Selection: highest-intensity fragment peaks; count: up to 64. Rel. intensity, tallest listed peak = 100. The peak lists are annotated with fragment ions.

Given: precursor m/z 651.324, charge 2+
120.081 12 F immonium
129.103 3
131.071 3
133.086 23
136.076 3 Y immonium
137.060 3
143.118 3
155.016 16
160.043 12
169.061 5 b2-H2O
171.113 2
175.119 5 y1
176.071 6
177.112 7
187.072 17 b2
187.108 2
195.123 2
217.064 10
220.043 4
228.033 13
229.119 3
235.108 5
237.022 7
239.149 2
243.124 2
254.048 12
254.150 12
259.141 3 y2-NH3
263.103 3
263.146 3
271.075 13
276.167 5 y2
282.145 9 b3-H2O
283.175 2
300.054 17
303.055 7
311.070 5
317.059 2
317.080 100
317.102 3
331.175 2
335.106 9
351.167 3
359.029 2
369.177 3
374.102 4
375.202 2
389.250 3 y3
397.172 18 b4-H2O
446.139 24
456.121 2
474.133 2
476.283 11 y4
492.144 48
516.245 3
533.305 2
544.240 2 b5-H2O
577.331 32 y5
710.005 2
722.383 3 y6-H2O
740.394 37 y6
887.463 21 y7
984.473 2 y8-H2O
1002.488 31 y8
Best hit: EGIDFYTSITR
Certainty: confident, 99%
Other contenders: none found
Chemical formula: C58H88N14O20
Theoretical neutral mass: 1300.6299 Da
Intensity explained: 35%
Bonds covered: 9 of 10
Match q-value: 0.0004
Order not shown by the fragments: E1-G2

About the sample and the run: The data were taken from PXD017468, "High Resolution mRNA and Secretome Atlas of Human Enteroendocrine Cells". Sample: Homo sapiens. The sample: material: organoid conditioned medium; treatment: forskolin; dose: 10 µM; time: 24 h secretion after 5 days differentiation; extract: 10 kDa filtrate, endogenous peptides. Peptides were produced with trypsin as the protease. The measurements used Q Exactive HF as the mass spectrometer and HCD for fragmentation.